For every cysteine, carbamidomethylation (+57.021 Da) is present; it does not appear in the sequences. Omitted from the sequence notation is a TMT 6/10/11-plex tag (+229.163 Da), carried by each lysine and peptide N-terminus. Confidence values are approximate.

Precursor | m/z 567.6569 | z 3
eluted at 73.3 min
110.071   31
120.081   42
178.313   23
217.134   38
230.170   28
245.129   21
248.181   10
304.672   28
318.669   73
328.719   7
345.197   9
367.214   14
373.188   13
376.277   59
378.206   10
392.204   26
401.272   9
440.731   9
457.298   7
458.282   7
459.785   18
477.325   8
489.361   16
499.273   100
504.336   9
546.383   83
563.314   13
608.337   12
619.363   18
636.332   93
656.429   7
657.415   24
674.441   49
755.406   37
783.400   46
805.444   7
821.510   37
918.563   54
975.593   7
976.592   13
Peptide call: GPDHFPFQGLK, confident, 99%
Formula: C75[13C]8H123N17[15N]2O19; Calculated mass: 1699.9452 Da; Share of listed intensity explained: 82%; Bonds covered: 8 of 10; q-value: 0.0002; Order taken from the database: G1-D3
Ions assigned: 499.273 b3+; 636.332 b4+; 546.383 y3+; 318.669 b4++; 376.277 y1+; 918.563 y6+; 674.441 y4+; 783.400 b5+; 120.081 immonium F; 217.134 int(FP-CO); 755.406 a5+; 821.510 y5+; 110.071 immonium H; 230.170 intact tag; 392.204 b5++; 657.415 y4-NH3+; 245.129 int(FP); 459.785 y6++; 489.361 y2+; 373.188 int(PFQ); 608.337 a4+; 440.731 b6++; 656.429 y4-H2O+

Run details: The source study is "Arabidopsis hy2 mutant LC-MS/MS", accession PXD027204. In terms of species, the sample is from Arabidopsis thaliana. Seedlings lysed in urea/SDS buffer, FASP digestion, TMT6 labelling, offline pre-fractionation on Ultimate 3000, nano-LC-MS/MS on Orbitrap Fusion Lumos with EASY-nLC; Proteome Discoverer 2.1 and Scaffold Q+. Recorded for this sample: strain: Col-4; material: seedlings; genotype: wild type; medium: half-strength Murashige and Skoog, 1% sucrose, agar; fraction: 5. The proteins were cleaved with trypsin. Fragmentation: HCD; instrument: Orbitrap Fusion Lumos.